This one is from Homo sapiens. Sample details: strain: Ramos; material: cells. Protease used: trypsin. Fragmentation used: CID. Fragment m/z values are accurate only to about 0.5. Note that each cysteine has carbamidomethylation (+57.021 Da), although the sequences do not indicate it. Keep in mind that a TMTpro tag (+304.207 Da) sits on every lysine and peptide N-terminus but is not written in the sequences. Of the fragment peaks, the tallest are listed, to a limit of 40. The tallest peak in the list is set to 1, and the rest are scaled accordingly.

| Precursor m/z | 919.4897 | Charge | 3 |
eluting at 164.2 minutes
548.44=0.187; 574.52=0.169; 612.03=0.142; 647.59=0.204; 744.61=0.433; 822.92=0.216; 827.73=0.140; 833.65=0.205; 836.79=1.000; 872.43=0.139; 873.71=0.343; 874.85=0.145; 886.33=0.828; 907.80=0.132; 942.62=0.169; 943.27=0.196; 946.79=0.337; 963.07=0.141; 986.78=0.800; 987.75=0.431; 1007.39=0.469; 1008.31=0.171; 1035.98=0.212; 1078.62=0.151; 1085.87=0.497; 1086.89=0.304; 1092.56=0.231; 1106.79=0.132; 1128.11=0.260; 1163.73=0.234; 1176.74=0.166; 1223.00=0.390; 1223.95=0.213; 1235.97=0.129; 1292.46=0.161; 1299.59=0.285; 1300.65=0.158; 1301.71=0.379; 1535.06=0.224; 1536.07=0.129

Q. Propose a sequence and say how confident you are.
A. TAAVGEICEEGLHVLEGLAASGLR, 0.99

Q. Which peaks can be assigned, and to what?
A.
548.44: b3
574.52: y6
612.03: y12²⁺
647.59: b4
744.61: y8
827.73: b13-H2O²⁺
833.65: b6
836.79: b13²⁺
873.71: y9
874.85: y9 13C
886.33: b14²⁺
942.62: b15²⁺
946.79: b7
986.78: y10
987.75: y10 13C
1007.39: b16²⁺
1035.98: b17²⁺
1085.87: y11
1086.89: y11 13C
1092.56: b18²⁺
1106.79: b8
1223.00: y12
1223.95: y12 13C
1535.06: b12
1536.07: b12 13C